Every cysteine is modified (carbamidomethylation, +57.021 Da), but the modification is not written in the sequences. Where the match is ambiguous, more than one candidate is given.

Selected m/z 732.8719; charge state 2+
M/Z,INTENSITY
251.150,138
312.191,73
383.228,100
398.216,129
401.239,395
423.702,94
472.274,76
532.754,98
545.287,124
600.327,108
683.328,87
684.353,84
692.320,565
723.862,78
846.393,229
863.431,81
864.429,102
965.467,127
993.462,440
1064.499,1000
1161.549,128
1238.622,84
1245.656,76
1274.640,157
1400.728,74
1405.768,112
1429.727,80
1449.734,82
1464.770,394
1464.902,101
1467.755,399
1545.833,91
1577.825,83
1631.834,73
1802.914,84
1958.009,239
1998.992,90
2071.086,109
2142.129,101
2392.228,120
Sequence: LHFFM[+15.9949]PGFAPLTA
Chance of being right: 99%
PTMs: oxidation on M5
Calculated monoisotopic mass: 1463.7271 Da
Backbone bonds with an ion: 9 of 12
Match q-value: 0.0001
Peaks accounted for: 401.239 = y4, 472.274 = y5, 251.150 = b2, 398.216 = b3, 545.287 = b4, 692.320 = b5, 846.393 = b7, 423.702 = b7++, 993.462 = b8, 1064.499 = b9, 532.754 = b9++, 1161.549 = b10, 1274.640 = b11, 383.228 = y4-H2O, 965.467 = a8, 723.862 = prec-H2O++, 312.191 = int(PLT)

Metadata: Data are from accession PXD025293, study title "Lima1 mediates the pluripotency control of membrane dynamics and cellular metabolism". The sample material stems from Mus musculus. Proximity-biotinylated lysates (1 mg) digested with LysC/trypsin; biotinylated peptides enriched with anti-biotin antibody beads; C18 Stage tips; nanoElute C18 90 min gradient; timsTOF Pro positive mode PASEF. Sample details: treatment: proximity-dependent biotinylation of Lima1 interactors; extract: anti-biotin antibody enrichment of biotinylated peptides. The digestion used trypsin. Measured on timsTOF Pro. Where isotope peaks gave a fragment's charge, it was converted to its singly charged m/z.